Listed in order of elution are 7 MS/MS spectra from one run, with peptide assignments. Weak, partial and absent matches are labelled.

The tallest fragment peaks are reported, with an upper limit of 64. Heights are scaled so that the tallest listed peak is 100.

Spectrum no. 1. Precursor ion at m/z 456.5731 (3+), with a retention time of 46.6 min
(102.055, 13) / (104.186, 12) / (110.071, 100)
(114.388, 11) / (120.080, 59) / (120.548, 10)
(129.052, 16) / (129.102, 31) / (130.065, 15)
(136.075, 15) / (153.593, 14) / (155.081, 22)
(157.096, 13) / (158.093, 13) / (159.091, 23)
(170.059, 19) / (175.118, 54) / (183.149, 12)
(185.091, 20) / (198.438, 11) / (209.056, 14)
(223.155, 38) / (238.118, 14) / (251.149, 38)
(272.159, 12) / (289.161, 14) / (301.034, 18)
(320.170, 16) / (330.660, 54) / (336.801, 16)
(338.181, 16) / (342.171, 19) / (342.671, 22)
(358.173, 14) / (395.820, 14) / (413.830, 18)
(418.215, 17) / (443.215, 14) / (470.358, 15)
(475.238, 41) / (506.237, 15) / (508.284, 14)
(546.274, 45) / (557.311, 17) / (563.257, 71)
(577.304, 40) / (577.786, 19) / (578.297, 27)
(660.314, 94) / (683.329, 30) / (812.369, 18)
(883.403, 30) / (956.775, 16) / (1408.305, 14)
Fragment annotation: y1 175.118, y4 506.237, y5 563.257, y6 660.314, y6^2 330.660, b2 251.149, b3 338.181, b5 508.284, y1-NH3 158.093, y3-NH3 358.173, b3-H2O 320.170, b6-H2O 577.304, b6-H2O^2 289.161, a2 223.155, internal PG 155.081, internal ASL 272.159, E immonium 102.055, H immonium 110.071
Candidate peptides:
  HISVASLPGMAER | near certain
Species: Nitrospira moscoviensis

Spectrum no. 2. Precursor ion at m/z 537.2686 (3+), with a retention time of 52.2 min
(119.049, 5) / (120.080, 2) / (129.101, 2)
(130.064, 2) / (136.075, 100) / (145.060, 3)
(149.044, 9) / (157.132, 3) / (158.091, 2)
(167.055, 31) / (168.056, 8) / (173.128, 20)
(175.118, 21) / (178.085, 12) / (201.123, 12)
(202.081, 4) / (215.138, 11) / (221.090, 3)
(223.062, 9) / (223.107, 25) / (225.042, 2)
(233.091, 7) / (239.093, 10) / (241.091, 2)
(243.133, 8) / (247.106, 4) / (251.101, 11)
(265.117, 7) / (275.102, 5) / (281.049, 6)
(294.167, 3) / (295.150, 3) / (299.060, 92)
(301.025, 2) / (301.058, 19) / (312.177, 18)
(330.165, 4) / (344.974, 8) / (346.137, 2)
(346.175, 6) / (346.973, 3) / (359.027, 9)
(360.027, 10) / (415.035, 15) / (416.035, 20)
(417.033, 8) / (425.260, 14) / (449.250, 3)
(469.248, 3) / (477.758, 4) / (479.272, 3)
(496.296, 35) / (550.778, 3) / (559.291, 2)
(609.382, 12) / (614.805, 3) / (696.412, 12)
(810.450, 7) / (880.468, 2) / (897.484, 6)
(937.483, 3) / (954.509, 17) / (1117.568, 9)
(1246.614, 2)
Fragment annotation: y1 175.118, y2 312.177, y3 425.260, y4 496.296, y5 609.382, y6 696.412, y7 810.450, y8 897.484, y8^2 449.250, y9 954.509, y9^2 477.758, y10 1117.568, y10^2 559.291, y11 1246.614, b2 251.101, y1-NH3 158.091, y2-H2O 294.167, y2-NH3 295.150, y4-NH3 479.272, y8-NH3 880.468, y9-NH3 937.483, y9-NH3^2 469.248, y10-NH3^2 550.778, y11-H2O^2 614.805, b2-H2O 233.091, b3-H2O 346.175, a2 223.107, internal GS 145.060, internal SL-CO 173.128, internal SL 201.123, internal SN 202.081, internal LE-CO 215.138, internal YG 221.090, internal LE 243.133, internal SLE 330.165, internal GSNS 346.137, Y immonium 136.075
Candidate peptides:
  YSLEYGSNSLAIHR | near certain
Species: Nitrospira moscoviensis

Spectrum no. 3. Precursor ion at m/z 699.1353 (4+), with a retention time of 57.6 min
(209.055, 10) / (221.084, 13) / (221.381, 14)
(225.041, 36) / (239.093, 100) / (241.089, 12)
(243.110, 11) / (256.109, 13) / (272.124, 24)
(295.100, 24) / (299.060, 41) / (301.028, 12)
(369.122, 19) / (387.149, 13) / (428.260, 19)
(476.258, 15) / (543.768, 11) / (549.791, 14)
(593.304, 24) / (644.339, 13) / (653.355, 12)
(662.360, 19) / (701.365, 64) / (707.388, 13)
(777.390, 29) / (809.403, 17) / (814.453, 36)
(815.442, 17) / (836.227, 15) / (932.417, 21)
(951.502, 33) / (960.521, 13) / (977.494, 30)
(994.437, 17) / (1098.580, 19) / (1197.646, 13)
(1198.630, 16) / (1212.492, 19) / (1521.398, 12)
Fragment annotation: y6 644.339, y7 701.365, y8 814.453, y9 951.502, y9^2 476.258, y10 1098.580, y10^2 549.791, y11 1197.646, internal PSS 272.124
Candidate peptides:
  AIKPSSPGHPLNQAVVVFHLGGNVAQR | toss-up

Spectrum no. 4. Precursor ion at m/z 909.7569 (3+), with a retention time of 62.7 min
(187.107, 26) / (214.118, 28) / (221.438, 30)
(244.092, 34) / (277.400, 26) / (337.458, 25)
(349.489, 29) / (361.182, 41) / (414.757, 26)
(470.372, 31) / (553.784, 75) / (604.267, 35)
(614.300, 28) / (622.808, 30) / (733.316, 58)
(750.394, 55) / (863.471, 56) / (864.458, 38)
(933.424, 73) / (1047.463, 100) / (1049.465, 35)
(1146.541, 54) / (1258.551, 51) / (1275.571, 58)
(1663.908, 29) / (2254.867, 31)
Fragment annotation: y3 361.182, y5 604.267, y6 733.316, y8 933.424, y9 1047.463, y10 1146.541, y11 1275.571, b2 214.118, b7 750.394, b8 863.471, b10^2 553.784, y11-NH3 1258.551, internal SV 187.107, internal NE 244.092
Candidate peptides:
  VNLSHAQINEC(cam)SVEVNSLENEADR | very likely
Species: Nitrospira moscoviensis

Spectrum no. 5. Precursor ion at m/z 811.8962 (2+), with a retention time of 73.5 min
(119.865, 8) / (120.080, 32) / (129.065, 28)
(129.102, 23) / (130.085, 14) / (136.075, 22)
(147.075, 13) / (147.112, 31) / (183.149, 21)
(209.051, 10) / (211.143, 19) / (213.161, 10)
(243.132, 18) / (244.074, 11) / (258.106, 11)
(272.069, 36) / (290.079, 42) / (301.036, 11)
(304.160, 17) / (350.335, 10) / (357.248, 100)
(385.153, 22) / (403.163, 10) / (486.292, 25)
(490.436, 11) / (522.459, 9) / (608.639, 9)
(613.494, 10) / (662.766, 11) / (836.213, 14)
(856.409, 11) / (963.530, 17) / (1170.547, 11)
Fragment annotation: y1 147.112, y3 357.248, y9 963.530, b2 290.079, b3 403.163, y1-H2O 129.102, y1-NH3 130.085, b2-H2O 272.069, b3-H2O 385.153, internal PL-CO 183.149, internal PL 211.143, internal LE 243.132, internal EQ 258.106, F immonium 120.080
Candidate peptides:
  EC(cam)LEQGMTFAVPLK | very likely
Species: Nitrospira moscoviensis

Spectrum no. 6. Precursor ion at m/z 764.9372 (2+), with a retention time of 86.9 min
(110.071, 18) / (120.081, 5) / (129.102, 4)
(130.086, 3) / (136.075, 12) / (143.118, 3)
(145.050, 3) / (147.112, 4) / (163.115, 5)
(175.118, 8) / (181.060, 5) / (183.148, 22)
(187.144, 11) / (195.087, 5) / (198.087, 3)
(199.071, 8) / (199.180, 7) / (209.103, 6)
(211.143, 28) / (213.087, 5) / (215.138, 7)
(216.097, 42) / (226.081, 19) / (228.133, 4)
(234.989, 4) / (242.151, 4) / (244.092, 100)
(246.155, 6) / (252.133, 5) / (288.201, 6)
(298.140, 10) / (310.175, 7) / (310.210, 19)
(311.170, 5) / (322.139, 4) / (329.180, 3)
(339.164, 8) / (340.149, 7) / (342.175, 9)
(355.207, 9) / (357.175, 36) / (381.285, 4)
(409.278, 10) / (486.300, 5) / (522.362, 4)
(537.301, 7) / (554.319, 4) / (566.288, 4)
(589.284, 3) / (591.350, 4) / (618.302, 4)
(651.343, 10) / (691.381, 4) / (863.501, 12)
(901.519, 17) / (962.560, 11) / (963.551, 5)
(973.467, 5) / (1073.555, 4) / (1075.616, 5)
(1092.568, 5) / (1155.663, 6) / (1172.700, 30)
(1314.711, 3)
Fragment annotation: y1 147.112, y2 310.175, y4 537.301, y5 651.343, y7 863.501, y8 962.560, y10 1172.700, b2 244.092, b3 357.175, y1-H2O 129.102, y1-NH3 130.086, y10-NH3 1155.663, b2-H2O 226.081, b3-H2O 339.164, b3-NH3 340.149, a2 216.097, a3 329.180, internal IP-CO 183.148, internal IP 211.143, internal LN 228.133, internal PLV 310.210, internal LNN 342.175, internal PLVV 409.278, internal PLVVL 522.362, Y immonium 136.075
Candidate peptides:
  NEIPLVVLNNLYK | near certain
Species: Nitrospira moscoviensis

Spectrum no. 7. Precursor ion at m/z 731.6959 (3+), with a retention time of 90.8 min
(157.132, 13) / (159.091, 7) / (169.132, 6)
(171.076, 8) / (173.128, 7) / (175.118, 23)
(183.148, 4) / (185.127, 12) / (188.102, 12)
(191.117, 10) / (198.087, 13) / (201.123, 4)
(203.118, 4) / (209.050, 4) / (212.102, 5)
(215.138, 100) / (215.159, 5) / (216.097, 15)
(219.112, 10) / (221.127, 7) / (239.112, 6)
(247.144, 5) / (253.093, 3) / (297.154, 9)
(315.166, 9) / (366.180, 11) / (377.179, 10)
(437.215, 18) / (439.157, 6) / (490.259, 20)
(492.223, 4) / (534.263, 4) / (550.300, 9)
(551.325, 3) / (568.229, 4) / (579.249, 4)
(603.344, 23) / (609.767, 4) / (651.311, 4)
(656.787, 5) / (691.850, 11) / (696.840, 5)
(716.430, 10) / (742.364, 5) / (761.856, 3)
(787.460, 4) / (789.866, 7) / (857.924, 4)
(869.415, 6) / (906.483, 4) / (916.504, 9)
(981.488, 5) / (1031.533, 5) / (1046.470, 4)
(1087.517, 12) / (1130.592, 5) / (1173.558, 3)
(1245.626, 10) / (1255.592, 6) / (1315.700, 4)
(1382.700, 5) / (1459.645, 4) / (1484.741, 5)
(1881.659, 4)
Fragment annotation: y2 215.138, b2 219.112, b3 366.180, b4 437.215, b5 550.300, b10 1087.517, b13^2 696.840, b15^2 789.866, a2 191.117, internal HGED 439.157, W immonium 159.091
Candidate peptides:
  AFFAIVHGEDPAHEGWLTPV | very likely
Species: Nitrospira moscoviensis

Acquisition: Taxonomy: Nitrospira moscoviensis. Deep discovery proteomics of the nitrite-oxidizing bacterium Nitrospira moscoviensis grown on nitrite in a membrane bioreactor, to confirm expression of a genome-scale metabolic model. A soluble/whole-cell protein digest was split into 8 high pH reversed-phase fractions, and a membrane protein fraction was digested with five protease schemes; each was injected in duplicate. Sample conditions: run type: fraction series; strain: M-1; genome: NZ_CP011801.1; material: cells; medium: NOB mineral salts medium with nitrite; setting: membrane bioreactor, steady state; extract: soluble protein fraction, high pH reversed-phase fractionated; fraction: high pH fraction 8. Digestion: trypsin. The peptides were measured on Q Exactive.